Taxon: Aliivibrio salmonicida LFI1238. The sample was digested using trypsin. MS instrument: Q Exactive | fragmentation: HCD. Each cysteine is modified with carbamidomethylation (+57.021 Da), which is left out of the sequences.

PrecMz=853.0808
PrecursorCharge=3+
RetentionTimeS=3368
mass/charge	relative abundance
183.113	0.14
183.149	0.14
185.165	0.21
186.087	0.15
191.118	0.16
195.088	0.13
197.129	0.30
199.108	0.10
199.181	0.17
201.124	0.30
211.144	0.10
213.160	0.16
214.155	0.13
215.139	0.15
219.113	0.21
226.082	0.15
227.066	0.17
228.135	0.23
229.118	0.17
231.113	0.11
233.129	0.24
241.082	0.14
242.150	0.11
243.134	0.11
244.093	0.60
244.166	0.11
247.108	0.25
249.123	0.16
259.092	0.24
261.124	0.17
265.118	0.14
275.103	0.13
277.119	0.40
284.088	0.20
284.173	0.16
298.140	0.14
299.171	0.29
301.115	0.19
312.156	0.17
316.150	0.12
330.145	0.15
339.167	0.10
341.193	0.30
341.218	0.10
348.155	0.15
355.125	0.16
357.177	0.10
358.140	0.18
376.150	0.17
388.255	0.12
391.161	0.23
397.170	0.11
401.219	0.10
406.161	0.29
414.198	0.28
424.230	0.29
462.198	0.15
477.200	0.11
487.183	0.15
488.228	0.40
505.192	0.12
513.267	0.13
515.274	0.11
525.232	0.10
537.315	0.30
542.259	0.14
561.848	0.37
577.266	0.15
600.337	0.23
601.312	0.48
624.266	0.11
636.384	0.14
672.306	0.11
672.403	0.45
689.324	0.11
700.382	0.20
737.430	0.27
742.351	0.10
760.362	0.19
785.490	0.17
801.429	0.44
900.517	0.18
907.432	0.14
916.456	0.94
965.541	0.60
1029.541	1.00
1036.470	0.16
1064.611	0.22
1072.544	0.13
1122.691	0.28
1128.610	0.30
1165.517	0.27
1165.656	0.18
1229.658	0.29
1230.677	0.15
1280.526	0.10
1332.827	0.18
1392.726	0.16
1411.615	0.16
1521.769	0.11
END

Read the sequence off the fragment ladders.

At charge 3+, a precursor m/z of 853.0808 gives a neutral mass of 2556.221 Da.

Beginning at water plus a proton (19.018), read the y ions from the C-terminus:
y2 284.173: +265.155 = maybe H + K; order not shown
y3 341.193: +57.020 = G
y4 488.228: +147.035 = M(+15.99)
y5 601.312: +113.084 = L/I
y6 700.382: +99.070 = V
y7 801.429: +101.047 = T
y8 916.456: +115.027 = D
y9 1029.541: +113.085 = L/I
y10 1128.610: +99.069 = V
y11 1229.658: +101.048 = T
y12 1392.726: +163.068 = Y
y13 1521.769: +129.043 = E
Remainder from the last y ion to MH+: 1035.46 = a gap (residues unknown)

From a start of one proton (1.007), the b ions read from the N-terminal end:
b ion 299.171: +298.164 = a gap (residues unknown)
b ion 414.198: +115.027 = D
b ion 542.259: +128.061 = Q
b ion 689.324: +147.065 = F
b ion 760.362: +71.038 = A
b ion 907.432: +147.070 = F
b ion 1036.470: +129.038 = E
b ion 1165.517: +129.047 = E

That gives [gap 298.164]DQFAFEEYTVLDTVLM(ox)G[gap 265.155]; these steps do not settle the rest. Any L could be I.

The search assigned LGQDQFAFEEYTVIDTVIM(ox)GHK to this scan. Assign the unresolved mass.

298.164: LGQ, 298.164 by calculation
265.155: HK, 265.154 by calculation
Calculated mass 2556.221 Da; observed 2556.221 Da.

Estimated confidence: firm, 99%
Annotated peaks:
y2 284.173
int DTV-H2O 298.140
b3 299.171
int GQD 301.115
int DTV 316.150
int AFE-H2O 330.145
y3 341.193
int AFE 348.155
int DQF 391.161
b4-NH3 397.170
y7²⁺ 401.219
int FEE 406.161
b4 414.198
y4-CH4SO 424.230
int DQFA 462.198
int AFEE 477.200
y4 488.228
y9²⁺ 515.274
b5-NH3 525.232
y5-CH4SO 537.315
b5 542.259
y5 601.312
y6-CH4SO 636.384
b6-NH3 672.306
b6 689.324
y6 700.382
y7-CH4SO 737.430
b7-H2O 742.351
b7 760.362
y7 801.429
b8 907.432
y8 916.456
y9-CH4SO 965.541
y9 1029.541
b9 1036.470
y10-CH4SO 1064.611
y10 1128.610
b10 1165.517
y11-CH4SO 1165.656
y11 1229.658
y12 1392.726
b12-H2O 1411.615
y13 1521.769